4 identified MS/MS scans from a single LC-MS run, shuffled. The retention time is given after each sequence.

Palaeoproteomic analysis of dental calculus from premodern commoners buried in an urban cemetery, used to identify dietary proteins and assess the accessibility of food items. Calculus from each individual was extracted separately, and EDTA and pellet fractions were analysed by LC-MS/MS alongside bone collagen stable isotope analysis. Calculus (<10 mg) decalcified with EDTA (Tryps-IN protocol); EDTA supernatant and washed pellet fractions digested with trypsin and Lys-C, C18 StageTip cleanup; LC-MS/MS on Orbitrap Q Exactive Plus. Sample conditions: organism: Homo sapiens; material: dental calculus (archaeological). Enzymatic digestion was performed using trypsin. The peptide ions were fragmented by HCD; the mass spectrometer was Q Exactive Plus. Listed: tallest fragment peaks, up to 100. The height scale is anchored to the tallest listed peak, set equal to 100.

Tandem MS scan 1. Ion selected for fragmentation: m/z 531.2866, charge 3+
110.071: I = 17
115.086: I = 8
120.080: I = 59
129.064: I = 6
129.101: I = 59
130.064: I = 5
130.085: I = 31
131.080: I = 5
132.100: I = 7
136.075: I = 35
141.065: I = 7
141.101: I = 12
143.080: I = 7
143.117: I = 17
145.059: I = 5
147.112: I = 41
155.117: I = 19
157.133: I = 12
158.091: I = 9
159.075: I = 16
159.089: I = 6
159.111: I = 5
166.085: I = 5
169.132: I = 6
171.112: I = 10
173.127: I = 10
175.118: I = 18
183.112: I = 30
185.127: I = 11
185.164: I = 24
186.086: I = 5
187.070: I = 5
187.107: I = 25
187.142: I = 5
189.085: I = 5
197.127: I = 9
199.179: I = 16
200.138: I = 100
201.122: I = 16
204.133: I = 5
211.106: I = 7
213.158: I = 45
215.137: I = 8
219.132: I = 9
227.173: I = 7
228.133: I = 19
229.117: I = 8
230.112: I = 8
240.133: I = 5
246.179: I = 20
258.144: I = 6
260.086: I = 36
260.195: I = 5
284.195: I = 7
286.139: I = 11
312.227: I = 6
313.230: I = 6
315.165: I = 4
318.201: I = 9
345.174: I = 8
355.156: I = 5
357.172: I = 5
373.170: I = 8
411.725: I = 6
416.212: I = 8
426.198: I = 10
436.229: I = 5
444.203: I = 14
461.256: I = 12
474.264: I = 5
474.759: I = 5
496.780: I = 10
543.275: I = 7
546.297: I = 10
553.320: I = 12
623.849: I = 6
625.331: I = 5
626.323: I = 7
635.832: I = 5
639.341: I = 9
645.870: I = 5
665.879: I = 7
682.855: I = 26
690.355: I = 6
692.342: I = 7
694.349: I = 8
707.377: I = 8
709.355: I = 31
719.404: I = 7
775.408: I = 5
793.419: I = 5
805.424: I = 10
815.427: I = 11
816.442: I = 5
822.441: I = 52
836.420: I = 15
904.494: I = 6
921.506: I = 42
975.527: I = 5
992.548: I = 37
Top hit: NLSGDLAVIYRNEK
ID confidence: confident, 99%
Ion assignments:
a2	200.138
y1-H2O	129.101
y6	822.441
y7	921.506
y1	147.112
y8	992.548
SGD internal	260.086
Imm-Y	136.075
y1-NH3	130.085
y5	709.355
y12^2	682.855
b2	228.133
y9^2	553.320
y7^2	461.256
GDL internal	286.139
y6-NH3	805.424
y4	546.297
y8^2	496.780
y11^2	639.341
y3-NH3	373.170
b2-NH3	211.106
y5-NH3	692.342
LAV internal	284.195
y6^2	411.725
y2-H2O	258.144
y7-NH3	904.494
GDLA internal	357.172
y8-NH3	975.527
b4-NH3	355.156
b3	315.165
Elution time: 84.3 minutes

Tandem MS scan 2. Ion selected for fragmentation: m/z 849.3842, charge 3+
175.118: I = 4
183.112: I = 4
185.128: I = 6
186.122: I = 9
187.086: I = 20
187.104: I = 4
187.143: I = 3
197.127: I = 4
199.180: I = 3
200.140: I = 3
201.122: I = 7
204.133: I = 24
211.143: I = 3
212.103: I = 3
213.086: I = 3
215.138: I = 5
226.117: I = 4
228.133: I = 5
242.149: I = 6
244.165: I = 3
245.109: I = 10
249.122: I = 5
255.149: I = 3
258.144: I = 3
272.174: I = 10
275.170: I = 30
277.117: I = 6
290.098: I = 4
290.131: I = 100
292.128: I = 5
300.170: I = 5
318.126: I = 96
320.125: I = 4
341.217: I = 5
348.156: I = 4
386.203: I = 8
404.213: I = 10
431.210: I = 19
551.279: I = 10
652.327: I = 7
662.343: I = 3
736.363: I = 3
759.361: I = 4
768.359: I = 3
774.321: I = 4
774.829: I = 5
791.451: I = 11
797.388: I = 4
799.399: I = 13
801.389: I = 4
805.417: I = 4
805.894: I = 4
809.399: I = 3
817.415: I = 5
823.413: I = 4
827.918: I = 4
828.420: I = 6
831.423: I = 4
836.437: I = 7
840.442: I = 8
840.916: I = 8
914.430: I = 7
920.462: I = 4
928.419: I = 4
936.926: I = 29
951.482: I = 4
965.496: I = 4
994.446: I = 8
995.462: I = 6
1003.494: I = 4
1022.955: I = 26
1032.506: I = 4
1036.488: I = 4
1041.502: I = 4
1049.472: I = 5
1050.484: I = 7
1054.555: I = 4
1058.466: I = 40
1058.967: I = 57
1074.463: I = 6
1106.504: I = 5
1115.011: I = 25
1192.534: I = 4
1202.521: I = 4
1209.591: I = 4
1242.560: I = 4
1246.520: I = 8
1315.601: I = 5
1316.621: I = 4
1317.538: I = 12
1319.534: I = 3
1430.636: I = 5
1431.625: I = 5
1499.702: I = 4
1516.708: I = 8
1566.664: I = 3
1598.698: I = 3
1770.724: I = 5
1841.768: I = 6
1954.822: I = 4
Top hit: MWIAGDGGNQPARYDDFTFEAGK
ID confidence: confident, 99%
Ion assignments:
a2	290.131
b2	318.126
y20^2 13C	1058.967
y20^2	1058.466
y3	275.170
y17^2	936.926
y19^2	1022.955
y21^2	1115.011
y2	204.133
b3	431.210
y7	799.399
y5	551.279
WI-CO internal	272.174
y4	404.213
y2-H2O	186.122
y18^2	994.446
y4-H2O	386.203
y13	1516.708
y8	914.430
y6	652.327
IA internal	185.128
IAG internal	242.149
FE internal	277.117
y20-H2O^2	1049.472
y21-NH3^2	1106.504
WI internal	300.170
FT internal	249.122
y2-NH3	187.104
FEA internal	348.156
b14^2	759.361
y17-NH3^2	928.419
QP internal	226.117
b14-H2O	1499.702
y3-NH3	258.144
Elution time: 98.9 minutes

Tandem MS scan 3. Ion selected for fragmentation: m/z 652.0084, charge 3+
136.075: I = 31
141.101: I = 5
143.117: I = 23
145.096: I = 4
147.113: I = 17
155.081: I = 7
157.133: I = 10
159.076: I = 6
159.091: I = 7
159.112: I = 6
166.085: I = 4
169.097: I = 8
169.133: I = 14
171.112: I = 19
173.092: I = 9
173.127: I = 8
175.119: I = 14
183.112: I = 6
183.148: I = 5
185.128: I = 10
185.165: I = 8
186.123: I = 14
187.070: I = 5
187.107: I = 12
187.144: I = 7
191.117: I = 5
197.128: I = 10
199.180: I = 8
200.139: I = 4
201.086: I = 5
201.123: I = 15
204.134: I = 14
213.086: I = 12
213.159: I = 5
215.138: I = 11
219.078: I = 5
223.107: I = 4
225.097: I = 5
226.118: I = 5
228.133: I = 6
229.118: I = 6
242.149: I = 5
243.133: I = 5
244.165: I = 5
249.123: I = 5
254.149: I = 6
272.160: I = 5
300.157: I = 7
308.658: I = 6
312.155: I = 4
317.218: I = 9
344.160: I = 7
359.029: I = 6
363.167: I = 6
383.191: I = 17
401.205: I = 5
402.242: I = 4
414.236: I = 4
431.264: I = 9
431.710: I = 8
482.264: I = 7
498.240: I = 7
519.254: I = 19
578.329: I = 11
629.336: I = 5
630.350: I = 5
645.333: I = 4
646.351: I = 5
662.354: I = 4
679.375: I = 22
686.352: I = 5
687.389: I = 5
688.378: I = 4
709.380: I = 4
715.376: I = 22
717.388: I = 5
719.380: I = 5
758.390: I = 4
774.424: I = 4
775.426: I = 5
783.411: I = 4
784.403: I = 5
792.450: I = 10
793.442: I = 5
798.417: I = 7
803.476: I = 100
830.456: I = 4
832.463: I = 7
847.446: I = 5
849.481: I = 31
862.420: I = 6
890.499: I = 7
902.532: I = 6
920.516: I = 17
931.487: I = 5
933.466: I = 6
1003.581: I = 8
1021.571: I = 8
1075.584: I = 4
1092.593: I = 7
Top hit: GKADFPVM[Oxidation]ATAGLTFNLGK
ID confidence: confident, 99%
Ion assignments:
y8	849.481
y6	679.375
b7	715.376
b5	519.254
y1	147.113
y9	920.516
b2	186.123
y2	204.134
y2-NH3	187.107
y5	578.329
y7	792.450
y4	431.264
y3	317.218
b2-NH3	169.097
b8^2	431.710
y10	1021.571
PVM[Oxidation] internal	344.160
b8-CH4SO	798.417
y11	1092.593
y8-NH3	832.463
GLT-H2O internal	254.149
b8	862.420
b6^2	308.658
TFN internal	363.167
y3^2	159.112
AGL internal	242.149
GLT internal	272.160
y7-NH3	775.426
y15-NH3^2	783.411
y6-NH3	662.354
y4-NH3	414.236
y11-NH3	1075.584
y14-H2O^2	709.380
Elution time: 102.6 minutes

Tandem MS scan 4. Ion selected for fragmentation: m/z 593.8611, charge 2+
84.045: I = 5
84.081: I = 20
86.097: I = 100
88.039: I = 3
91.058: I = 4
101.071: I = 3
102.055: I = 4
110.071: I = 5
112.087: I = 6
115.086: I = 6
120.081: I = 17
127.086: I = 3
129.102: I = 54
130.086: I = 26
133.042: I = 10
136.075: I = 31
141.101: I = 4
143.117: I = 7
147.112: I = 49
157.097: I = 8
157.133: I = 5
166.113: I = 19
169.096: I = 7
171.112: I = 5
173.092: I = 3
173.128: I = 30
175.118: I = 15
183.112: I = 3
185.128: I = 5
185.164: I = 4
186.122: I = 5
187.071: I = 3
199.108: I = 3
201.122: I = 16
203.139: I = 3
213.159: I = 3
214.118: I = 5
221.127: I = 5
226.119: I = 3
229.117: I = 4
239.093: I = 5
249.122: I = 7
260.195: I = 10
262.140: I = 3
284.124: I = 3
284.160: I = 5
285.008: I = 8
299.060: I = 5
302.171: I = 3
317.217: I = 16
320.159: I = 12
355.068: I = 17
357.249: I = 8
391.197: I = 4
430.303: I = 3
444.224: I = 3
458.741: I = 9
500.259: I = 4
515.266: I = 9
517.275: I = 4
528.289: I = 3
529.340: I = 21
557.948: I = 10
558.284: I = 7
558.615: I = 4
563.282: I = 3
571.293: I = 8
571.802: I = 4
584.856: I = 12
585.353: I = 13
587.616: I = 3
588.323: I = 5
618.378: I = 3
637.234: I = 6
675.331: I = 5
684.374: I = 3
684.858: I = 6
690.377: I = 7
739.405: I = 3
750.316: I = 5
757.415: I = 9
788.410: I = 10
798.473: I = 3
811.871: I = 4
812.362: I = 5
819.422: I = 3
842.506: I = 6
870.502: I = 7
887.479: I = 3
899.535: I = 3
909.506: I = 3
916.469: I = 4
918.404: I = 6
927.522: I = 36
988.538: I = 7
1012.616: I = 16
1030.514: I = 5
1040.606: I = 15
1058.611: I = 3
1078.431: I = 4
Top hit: EVRALTSLGLK
ID confidence: confident, 99%
Ion assignments:
Imm-L/I	86.097
y1-H2O	129.102
y1	147.112
b9	927.522
y1-NH3	130.086
y10^2	529.340
Imm-K-NH3	84.081
a10	1012.616
a2	201.122
y3	317.217
b10	1040.606
prec-H2O^2 13C	585.353
prec-H2O^2	584.856
y2	260.195
b7	757.415
b8	870.502
Imm-R-NH3	112.087
a8	842.506
LTS-H2O internal	284.160
Imm-E-H2O	84.045
b2	229.117
a1	102.055
b7-H2O	739.405
LTS internal	302.171
y4	430.303
y6	618.378
b9-H2O	909.506
Elution time: 73.8 minutes